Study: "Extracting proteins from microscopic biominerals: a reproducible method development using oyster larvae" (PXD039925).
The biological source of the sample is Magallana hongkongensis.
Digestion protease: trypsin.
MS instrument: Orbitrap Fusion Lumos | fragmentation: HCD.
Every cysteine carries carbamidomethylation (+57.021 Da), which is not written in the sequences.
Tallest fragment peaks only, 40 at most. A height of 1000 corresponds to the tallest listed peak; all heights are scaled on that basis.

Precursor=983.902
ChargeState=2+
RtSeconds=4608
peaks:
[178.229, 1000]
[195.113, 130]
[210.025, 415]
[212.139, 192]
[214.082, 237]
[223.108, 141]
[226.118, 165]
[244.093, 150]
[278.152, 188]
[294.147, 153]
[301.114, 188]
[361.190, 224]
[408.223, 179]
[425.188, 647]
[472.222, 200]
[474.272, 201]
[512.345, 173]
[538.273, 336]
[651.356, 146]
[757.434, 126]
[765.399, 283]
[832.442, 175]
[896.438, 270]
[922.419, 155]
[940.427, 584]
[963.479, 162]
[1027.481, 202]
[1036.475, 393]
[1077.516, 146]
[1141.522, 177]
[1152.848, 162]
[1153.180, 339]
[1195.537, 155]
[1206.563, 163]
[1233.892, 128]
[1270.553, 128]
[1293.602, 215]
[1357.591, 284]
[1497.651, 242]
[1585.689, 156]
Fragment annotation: y2 (294.147) | y5 (651.356) | y6 (765.399) | y7 (896.438) | y8 (1027.481) | y9 (1141.522) | y10 (1270.553) | y11 (1357.591) | y7-CH4SO (832.442) | y8-CH4SO (963.479) | y9-CH4SO (1077.516) | y10-CH4SO (1206.563) | y11-CH4SO (1293.602) | y13-CH4SO (1497.651) | b3-H2O (214.082) | b4-H2O (301.114)
Interpretation: GSSSSGM[Oxidation]SENMMNMLLM[Oxidation]K
Reliability: toss-up
Alternative assignments: GSSSSGM[Oxidation]SENMMNM[Oxidation]LLMK, toss-up
Localization is not certain.
Measured neutral mass: 1965.789 Da